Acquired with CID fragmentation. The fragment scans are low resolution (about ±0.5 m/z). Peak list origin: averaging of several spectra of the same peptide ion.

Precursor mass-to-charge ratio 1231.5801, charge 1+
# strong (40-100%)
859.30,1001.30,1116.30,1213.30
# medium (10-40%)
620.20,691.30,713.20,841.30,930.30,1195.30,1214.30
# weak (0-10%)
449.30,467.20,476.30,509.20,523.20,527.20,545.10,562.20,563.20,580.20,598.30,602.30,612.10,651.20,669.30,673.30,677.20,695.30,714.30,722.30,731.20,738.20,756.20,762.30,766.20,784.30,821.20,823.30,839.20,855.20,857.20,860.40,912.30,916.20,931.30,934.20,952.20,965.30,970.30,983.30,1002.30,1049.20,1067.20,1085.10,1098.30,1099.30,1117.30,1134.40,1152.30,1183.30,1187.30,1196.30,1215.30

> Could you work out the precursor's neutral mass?
1230.573 Da, the result of (m/z minus 1.00728) times 1.

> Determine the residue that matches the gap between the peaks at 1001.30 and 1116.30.
gap=115.00; residue=aspartate (D); residue mass=115.03

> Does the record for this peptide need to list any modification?
The answer is no.

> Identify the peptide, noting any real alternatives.
DDAAPAAGSTLDK
Posterior probability: 99%

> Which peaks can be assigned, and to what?
620.20 [y6] | 691.30 [y7] | 841.30 [y9-H2O] | 859.30 [y9] | 860.40 [y9 isotope] | 930.30 [y10] | 931.30 [y10 isotope] | 952.20 [b11-H2O] | 1001.30 [y11] | 1002.30 [y11 isotope] | 1116.30 [y12] | 1117.30 [y12 isotope] | 1213.30 [prec-H2O]

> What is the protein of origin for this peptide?
Glutamate/aspartate import solute-binding protein (gltI, P37902), residues 23 to 35.